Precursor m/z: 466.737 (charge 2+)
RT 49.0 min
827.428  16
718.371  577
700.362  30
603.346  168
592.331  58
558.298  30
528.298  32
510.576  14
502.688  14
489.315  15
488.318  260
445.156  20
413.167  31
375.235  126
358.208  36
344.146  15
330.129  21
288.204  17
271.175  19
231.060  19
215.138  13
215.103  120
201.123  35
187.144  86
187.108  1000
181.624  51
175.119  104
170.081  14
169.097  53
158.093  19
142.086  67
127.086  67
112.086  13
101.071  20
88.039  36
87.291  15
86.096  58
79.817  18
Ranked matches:
1) DVDDISLR | high, 99%
Modifications: none | Elemental formula: C38H65N11O16 | Theoretical neutral mass: 931.4611 Da | Bond coverage: 6 of 7 | Measured neutral mass: 931.459 Da
Fragment ions: 86.096: Imm-L/I, 88.039: a1, 112.086: Imm-R-NH3, 158.093: y1-NH3, 175.119: y1, 187.108: a2, 201.123: internal IS, 215.103: b2, 231.060: internal DD, 271.175: y2-NH3, 288.204: y2, 330.129: b3, 344.146: internal DDI, 358.208: y3-NH3, 375.235: y3, 445.156: b4, 488.318: y4, 603.346: y5, 700.362: y6-H2O, 718.371: y6

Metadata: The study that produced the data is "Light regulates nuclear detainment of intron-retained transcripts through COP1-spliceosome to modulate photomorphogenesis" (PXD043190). The sample was sourced from Arabidopsis thaliana. Experimental condition: genotype: DCS3 overexpression (HA tag); treatment: immunoprecipitation bait DCS3 (HA tag). Proteins were subjected to digestion with trypsin. The instrument was Orbitrap Fusion, and the fragmentation method was HCD.